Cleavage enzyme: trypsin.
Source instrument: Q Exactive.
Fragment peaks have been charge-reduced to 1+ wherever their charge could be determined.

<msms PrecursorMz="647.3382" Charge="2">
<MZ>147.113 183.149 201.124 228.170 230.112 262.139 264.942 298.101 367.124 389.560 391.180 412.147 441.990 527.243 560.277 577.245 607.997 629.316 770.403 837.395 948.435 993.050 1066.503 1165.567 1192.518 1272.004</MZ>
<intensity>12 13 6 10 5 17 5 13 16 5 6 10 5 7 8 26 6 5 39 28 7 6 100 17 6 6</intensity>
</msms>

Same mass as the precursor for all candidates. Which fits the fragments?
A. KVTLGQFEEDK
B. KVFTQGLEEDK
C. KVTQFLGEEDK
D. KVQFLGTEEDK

Chosen: C (KVTQFLGEEDK).

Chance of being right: 0.99
Peak labels: y_1+ +K 147.113, y_2+ +D 262.139, y_3+ +E 391.180, y_5+ +GE 577.245, y_7+ +FL 837.395, y_9+ +TQ 1066.503, y_10+ +V 1165.567, b_2+ +KV 228.170, y_8-NH3+ 948.435, int VT 201.124, int TQ 230.112